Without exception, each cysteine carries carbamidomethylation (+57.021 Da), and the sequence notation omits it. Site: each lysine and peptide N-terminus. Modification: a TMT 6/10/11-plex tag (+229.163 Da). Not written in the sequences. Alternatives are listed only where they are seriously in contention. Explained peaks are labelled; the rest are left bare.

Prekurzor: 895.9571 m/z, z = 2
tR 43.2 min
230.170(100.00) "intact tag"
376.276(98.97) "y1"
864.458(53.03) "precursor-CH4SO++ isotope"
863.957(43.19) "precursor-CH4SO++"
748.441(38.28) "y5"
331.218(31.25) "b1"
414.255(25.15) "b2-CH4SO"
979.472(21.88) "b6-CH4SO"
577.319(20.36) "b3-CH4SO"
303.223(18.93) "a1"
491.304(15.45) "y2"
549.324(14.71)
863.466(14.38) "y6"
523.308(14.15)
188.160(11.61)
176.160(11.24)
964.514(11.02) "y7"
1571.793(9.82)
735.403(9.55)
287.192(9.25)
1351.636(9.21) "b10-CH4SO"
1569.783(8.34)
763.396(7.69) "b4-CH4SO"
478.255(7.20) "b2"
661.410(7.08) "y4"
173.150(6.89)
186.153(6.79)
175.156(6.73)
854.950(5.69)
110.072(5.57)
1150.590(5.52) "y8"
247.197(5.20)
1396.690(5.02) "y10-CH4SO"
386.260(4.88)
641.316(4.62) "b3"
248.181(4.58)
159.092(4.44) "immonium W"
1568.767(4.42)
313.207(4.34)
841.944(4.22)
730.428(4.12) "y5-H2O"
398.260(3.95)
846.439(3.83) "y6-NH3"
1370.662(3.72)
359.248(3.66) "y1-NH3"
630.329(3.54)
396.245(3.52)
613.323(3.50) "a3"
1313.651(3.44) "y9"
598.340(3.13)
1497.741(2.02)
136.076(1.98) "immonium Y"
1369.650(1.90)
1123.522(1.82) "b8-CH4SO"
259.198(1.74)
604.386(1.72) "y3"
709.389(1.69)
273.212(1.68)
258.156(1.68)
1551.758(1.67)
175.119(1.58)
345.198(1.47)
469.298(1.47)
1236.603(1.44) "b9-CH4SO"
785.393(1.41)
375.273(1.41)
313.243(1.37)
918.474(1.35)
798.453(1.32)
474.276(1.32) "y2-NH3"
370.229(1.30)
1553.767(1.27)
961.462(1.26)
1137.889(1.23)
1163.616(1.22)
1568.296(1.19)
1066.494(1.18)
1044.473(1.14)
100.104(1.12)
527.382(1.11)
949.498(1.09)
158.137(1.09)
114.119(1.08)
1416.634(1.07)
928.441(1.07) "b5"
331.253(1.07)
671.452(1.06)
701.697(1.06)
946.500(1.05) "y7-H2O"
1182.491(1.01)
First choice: TM(ox)YWTDSGLDK
ID confidence: 99%
Next best: n/a
Share of listed intensity explained: 73%
Cleavages seen: 10 of 10

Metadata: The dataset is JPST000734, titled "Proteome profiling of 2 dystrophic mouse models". The material is from Mus musculus. Experimental condition: strain: C57BL/6 background; material: tibialis anterior muscle; health: mixed: healthy and Duchenne muscular dystrophy models; time: 80 weeks of age; multiplexed genotypes: wild type, mdx, mdx52 (3 mice each); fraction: IEF fraction 31. Proteolysis: trypsin. Peptides were fragmented with HCD and the spectra were recorded on Q Exactive.